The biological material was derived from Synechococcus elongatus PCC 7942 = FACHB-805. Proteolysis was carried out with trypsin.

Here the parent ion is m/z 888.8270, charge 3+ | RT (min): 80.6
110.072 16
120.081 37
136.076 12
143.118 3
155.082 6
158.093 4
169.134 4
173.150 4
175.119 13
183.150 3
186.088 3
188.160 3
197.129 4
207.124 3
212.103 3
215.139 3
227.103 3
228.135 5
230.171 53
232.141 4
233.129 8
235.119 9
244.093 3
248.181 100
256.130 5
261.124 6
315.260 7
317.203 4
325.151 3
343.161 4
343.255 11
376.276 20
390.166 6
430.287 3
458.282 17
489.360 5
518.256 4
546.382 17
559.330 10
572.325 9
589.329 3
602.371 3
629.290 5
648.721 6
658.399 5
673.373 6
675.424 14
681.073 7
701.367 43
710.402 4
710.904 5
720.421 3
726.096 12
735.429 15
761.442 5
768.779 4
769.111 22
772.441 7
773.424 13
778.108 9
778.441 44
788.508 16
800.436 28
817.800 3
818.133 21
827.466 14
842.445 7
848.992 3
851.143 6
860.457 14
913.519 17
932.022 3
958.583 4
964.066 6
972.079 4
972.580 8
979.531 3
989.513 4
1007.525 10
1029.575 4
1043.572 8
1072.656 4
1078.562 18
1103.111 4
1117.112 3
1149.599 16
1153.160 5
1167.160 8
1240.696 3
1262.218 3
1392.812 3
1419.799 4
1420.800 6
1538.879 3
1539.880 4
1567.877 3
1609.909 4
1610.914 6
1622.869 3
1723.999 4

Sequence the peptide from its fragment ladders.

A neutral mass of 2663.459 Da follows from the precursor at m/z 888.8270 with charge 3+.

y ladder, read from the C-terminal end, beginning with water plus a proton (19.018):
y1 376.276: +357.258 = K(+229.16)
y2 489.360: +113.084 = L/I
y3 546.382: +57.022 = G
y4 675.424: +129.042 = E
y5 788.508: +113.084 = L/I
y(n) 1072.656: +284.148 = perhaps Q + R (order unknown)
MH+ - last y ion: 1591.81 = residues not identified by this step

b-ion ladder, read starting at the N-terminus, from a single proton (1.007):
b1 317.203: +316.196 = S with the terminal +229.16
b2 430.287: +113.084 = L/I
b3 559.330: +129.043 = E
b4 658.399: +99.069 = V
b5 773.424: +115.025 = D
b6 860.457: +87.033 = S
b7 1007.525: +147.068 = F
b8 1078.562: +71.037 = A
b9 1149.599: +71.037 = A

Joining the ladders at b 1149.599 and y 1072.656: 443.22 = residues not identified by this step

Combined: (tmt)-SLEVDSFAA[gap 443.22][gap 284.148]LEGLK(tmt). These steps give only the mass of each gap. L stands for leucine or isoleucine, which have the same mass.

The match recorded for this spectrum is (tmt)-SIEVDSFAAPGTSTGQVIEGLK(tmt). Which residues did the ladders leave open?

PGTST weighs 443.202, for the gap of 443.22.
GQV weighs 284.148, for the gap of 284.148.
Its calculated mass is 2663.442 Da, and the precursor gives 2663.459.

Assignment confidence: 0.99
Annotated peaks:
120.081 → F immonium
230.171 → cleaved tag
256.130 → internal-PGT
317.203 → b(1)
343.161 → internal-PGTS
376.276 → y(1)
430.287 → b(2)
489.360 → y(2)
546.382 → y(3)
559.330 → b(3)
658.399 → b(4)
675.424 → y(4)
773.424 → b(5)
788.508 → y(5)
842.445 → b(6)-H2O
860.457 → b(6)
979.531 → a(7)
989.513 → b(7)-H2O
1007.525 → b(7)
1072.656 → y(8)
1078.562 → b(8)
1149.599 → b(9)